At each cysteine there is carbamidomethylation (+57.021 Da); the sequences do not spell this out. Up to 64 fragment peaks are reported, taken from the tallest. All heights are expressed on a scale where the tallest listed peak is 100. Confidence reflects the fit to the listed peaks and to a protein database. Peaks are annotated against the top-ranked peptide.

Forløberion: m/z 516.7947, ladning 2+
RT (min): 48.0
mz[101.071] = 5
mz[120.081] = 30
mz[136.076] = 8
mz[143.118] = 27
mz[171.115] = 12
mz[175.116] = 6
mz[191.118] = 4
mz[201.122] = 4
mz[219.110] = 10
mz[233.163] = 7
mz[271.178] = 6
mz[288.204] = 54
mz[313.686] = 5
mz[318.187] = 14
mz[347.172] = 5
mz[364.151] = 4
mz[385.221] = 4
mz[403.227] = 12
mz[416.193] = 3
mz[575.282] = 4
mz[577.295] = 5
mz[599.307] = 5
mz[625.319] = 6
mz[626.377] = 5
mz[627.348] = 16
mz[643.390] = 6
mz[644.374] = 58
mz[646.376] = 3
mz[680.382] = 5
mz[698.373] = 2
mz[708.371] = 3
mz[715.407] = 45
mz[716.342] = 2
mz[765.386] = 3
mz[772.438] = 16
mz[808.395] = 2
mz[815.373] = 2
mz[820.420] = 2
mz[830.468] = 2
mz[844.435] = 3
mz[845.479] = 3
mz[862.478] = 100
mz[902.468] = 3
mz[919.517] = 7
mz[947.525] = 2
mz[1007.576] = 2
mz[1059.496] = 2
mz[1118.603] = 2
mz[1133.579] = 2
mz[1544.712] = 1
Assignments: 175.12: y(1) +R, 288.20: y(2) +L, 403.23: y(3) +D, 644.37: y(5) +QI, 715.41: y(6) +A, 862.48: y(7) +F, 171.12: b(2) +AV, 318.19: b(3) +F, 271.18: y(2)-NH3, 385.22: y(3)-H2O, 627.35: y(5)-NH3, 313.69: y(5)-H2O++, 698.37: y(6)-NH3, 143.12: a(2), 347.17: internal-FAQ, 101.07: imm. Q, 120.08: imm. F
First choice: AVFAQIDLR - almost certain, 99%
Monoisotopic mass: 1031.5764 Da | Intensity explained: 74% | Bond coverage: 6 of 8 | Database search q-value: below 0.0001

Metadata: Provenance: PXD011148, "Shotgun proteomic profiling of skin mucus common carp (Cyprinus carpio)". In terms of species, the sample is from Cyprinus carpio. Experimental condition: material: skin mucus; treatment: Ichthyophthirius multifiliis exposure by cohabitation; time: 1 day post-exposure; group: exposed 1 day. For digestion, trypsin was used. Instrument of acquisition: TripleTOF 5600.